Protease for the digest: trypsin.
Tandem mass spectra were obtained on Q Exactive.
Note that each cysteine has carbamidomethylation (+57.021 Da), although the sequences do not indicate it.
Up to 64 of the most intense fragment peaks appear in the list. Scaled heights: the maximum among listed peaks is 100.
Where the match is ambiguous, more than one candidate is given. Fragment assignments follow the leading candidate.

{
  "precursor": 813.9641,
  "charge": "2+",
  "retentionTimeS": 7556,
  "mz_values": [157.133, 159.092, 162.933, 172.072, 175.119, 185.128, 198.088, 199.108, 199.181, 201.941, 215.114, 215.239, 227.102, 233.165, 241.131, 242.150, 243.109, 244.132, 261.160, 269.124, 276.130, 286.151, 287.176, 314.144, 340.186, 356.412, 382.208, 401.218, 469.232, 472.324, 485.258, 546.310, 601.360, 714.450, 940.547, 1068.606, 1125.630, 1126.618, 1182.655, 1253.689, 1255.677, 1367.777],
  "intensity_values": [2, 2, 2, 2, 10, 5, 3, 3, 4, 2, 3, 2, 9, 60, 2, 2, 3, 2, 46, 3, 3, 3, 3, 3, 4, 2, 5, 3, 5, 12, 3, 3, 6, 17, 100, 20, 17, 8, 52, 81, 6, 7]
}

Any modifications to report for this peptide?
No modification to report.

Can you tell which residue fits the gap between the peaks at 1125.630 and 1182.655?
Spacing 57.025 -> glycine (G), residue mass 57.021.

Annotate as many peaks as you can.
175.119 y1+ +R, 472.324 y4+ +LAL, 601.360 y5+ +E, 714.450 y6+ +I, 940.547 y8+ +PE, 1068.606 y10+ +GA, 1125.630 y11+ +G, 1182.655 y12+ +G, 1253.689 y13+ +A, 261.160 b2+ +FL, 233.165 a2+, 157.133 int. IA-CO, 172.072 int. GGG, 185.128 int. IA, 199.108 int. PE-CO, 227.102 int. PE, 242.150 int. IAG, 243.109 int. AGGG, 340.186 int. PEI, 469.232 int. PEIE, 485.258 int. EIEL

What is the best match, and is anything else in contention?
{"FLIAGGGAPEIELALR": "99%"}

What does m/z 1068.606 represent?
m/z 1068.606 represents y10+, namely the last 10 residues (GAPEIELALR), charge 1+.

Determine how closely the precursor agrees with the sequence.
A theoretical m/z of 813.9643 puts the error at -0.3 ppm.